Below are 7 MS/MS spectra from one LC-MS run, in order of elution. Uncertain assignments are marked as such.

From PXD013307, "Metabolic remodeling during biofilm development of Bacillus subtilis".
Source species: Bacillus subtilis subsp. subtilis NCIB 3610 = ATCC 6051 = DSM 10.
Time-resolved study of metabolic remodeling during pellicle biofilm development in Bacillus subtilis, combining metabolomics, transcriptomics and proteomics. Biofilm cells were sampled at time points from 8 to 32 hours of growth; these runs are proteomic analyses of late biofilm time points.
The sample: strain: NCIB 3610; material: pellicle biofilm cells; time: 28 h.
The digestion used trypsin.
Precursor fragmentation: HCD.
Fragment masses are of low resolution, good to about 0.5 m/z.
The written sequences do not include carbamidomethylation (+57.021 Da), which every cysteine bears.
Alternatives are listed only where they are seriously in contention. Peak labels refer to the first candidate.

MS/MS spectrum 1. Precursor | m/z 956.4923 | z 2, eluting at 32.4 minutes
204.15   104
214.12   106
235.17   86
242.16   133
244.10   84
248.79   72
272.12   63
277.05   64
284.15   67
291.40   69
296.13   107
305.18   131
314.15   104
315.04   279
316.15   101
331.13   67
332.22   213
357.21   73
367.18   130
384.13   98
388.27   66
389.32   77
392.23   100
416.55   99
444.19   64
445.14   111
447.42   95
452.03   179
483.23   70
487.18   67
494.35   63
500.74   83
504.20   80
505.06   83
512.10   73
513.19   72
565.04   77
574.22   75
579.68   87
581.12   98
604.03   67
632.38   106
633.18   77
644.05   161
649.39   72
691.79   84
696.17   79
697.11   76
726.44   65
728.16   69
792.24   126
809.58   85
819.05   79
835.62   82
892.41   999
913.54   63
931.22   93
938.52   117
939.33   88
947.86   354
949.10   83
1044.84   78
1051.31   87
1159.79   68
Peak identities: {"204.15": "y2", "332.22": "y3", "445.14": "y4", "835.62": "y15²⁺", "892.41": "y16²⁺", "242.16": "b2", "384.13": "b4", "649.39": "b6", "314.15": "y3-H2O", "296.13": "b3-NH3", "367.18": "b4-NH3", "494.35": "b5-H2O", "214.12": "a2", "947.86": "p-NH3²⁺"}
Best hit: QLAAQHPDSINQYIQGK with an M+1 precursor
ID confidence: 95%
Residues whose order the peaks leave open: Q5-H6, P7-Y13, G16-K17

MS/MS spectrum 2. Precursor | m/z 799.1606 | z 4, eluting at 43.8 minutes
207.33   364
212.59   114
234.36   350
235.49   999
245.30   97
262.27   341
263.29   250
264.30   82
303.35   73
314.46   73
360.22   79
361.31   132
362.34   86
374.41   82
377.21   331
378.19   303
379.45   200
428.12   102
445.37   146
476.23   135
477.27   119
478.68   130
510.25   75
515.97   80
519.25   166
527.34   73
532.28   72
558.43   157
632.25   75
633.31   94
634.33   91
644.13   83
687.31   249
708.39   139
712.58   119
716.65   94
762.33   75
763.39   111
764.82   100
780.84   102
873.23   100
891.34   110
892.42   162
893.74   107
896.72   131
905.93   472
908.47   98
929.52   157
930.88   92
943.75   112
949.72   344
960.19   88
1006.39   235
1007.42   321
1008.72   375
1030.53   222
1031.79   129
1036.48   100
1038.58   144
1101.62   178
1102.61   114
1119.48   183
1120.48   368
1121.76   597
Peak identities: {"303.35": "y2", "374.41": "y3", "558.43": "y5", "687.31": "y6", "929.52": "y8", "1030.53": "y9", "1101.62": "y10", "644.13": "y12²⁺", "708.39": "y13²⁺", "905.93": "y18²⁺", "949.72": "y27³⁺", "1007.42": "b29³⁺", "207.33": "a2", "445.37": "y4 or b4", "1102.61": "y10 13C"}
Best hit: YALPNSEVMIHQPLGGAQ[Deamidated]GQATEIEIAAKR
ID confidence: 45%
Not ruled out: YALPNSEVMIHQPLGGAQGQ[Deamidated]ATEIEIAAKR - 35%; anything else - 20%
The site of the modification is ambiguous.

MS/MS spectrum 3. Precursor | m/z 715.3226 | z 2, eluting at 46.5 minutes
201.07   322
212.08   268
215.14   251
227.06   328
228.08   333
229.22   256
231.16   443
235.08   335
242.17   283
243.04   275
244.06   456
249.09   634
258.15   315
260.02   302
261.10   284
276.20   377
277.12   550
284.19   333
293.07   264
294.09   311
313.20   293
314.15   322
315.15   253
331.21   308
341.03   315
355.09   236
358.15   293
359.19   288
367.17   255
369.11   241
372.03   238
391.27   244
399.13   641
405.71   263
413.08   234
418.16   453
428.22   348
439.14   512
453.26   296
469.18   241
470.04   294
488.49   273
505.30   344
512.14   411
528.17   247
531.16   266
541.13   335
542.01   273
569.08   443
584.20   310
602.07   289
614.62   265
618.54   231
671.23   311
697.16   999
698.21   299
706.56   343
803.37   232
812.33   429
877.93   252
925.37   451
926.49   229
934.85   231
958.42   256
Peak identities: {"276.20": "y2", "439.14": "y3", "602.07": "y4", "244.06": "b2", "341.03": "b3", "227.06": "b2-NH3", "313.20": "a3"}
Best hit: QDPDNKEYYEK with an M+1 precursor
ID confidence: 95%
Residues whose order the peaks leave open: Q1-D2, D4-E7, E10-K11

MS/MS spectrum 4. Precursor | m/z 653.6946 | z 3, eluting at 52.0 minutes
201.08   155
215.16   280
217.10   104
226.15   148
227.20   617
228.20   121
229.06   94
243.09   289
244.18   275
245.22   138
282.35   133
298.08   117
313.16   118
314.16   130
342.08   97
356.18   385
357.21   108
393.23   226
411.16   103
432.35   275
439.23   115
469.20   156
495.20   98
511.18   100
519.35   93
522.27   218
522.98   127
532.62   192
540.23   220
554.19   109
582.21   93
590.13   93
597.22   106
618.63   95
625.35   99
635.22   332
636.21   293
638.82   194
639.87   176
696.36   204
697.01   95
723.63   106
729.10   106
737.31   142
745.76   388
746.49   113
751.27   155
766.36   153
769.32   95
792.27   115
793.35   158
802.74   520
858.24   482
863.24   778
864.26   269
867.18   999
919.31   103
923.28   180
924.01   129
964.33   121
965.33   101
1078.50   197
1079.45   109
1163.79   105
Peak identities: {"393.23": "y3", "522.27": "y4", "635.22": "y5", "766.36": "y6", "863.24": "y7", "1078.50": "y9", "638.82": "y10²⁺", "696.36": "y11²⁺", "745.76": "y12²⁺", "802.74": "y13²⁺", "867.18": "y14²⁺", "227.20": "b2", "356.18": "b3", "469.20": "b4", "597.22": "b10²⁺", "432.35": "y7²⁺ or b7-H2O²⁺", "357.21": "b3 13C", "864.26": "y7 13C", "1079.45": "y9 13C"}
Best hit: ILEIVDK[Butyryl]NTPMLEAFR
ID confidence: 60%
Not ruled out: anything else - 40%

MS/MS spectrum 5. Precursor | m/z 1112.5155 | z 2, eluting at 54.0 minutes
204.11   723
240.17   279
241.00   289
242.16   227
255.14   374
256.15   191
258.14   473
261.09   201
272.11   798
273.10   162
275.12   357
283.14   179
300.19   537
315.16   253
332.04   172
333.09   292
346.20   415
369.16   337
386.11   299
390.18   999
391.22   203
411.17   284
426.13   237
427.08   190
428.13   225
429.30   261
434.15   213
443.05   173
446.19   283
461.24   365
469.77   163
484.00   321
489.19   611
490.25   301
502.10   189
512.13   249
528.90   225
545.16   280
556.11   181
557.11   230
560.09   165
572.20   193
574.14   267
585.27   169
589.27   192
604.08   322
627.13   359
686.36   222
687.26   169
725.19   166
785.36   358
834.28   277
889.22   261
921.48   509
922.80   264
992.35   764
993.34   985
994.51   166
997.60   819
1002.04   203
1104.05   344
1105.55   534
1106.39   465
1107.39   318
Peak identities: {"204.11": "y2", "275.12": "y3", "346.20": "y4", "461.24": "y5", "574.14": "y6", "261.09": "b2", "512.13": "b5", "627.13": "b6", "889.22": "b8"}
Best hit: YD[Dehydrated]GGHDFDLDSSVFLLDAAGK
ID confidence: 85%
Not ruled out: anything else - 15%
Residues whose order the peaks leave open: Y1-D2, G3-H5, F7-D8, L9-L15, G20-K21

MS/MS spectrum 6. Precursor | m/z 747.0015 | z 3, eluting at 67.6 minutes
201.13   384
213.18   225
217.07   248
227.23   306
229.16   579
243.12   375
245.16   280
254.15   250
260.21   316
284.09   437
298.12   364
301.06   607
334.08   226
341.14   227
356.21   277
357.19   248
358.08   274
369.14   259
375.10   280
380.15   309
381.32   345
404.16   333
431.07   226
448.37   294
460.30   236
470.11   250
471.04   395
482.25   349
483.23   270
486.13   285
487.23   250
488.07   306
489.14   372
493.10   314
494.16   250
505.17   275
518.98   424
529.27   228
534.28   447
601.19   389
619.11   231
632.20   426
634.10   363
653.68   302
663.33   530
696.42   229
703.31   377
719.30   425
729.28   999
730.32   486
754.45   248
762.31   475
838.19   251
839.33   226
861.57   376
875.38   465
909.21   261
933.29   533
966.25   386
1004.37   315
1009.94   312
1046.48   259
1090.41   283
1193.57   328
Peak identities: {"909.21": "y8", "966.25": "y9", "619.11": "y12²⁺", "933.29": "y18²⁺", "217.07": "b2", "488.07": "b5", "1046.48": "b21²⁺", "448.37": "y4-H2O", "470.11": "b5-H2O", "460.30": "a5", "334.08": "y3-NH3 or y6²⁺", "601.19": "b6 or b12²⁺"}
Best hit: SEVGDLGETLAEAGNEAEDFGK with an M+1 precursor
ID confidence: 40%
Not ruled out: SEVGDLGETLAEAGN[Deamidated]EAEDFGK - 10%; anything else - 50%
The extra dalton could be deamidation or an isotope peak.

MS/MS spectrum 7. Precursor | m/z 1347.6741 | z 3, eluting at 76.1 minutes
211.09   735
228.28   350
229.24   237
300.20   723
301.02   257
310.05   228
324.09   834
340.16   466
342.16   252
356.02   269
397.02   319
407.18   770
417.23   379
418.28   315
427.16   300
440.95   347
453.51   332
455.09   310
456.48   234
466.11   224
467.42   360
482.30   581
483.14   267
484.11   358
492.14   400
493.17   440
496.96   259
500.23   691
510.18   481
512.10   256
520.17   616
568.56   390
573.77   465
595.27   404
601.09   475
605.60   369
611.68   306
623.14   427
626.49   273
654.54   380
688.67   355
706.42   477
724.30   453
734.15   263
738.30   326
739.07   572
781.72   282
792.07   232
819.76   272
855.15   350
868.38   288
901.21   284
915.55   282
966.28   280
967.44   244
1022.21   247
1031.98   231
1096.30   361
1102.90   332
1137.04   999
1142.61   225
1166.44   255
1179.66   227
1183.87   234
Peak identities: {"500.23": "y4", "601.09": "y5", "738.30": "y6", "901.21": "y7", "734.15": "y12²⁺", "739.07": "y19³⁺", "300.20": "b3", "397.02": "b4", "510.18": "b5", "623.14": "b6", "724.30": "b7", "966.28": "b9", "1166.44": "b11"}
Best hit: EGLPILTIEEAVLEGGFGSSILEFAHDQGEYHTPIDR with an M+1 precursor
ID confidence: 90%
Residues whose order the peaks leave open: E1-L3, I8-E9, E10-A11, V12-G18, S19-A25, H26-E30, P34-R37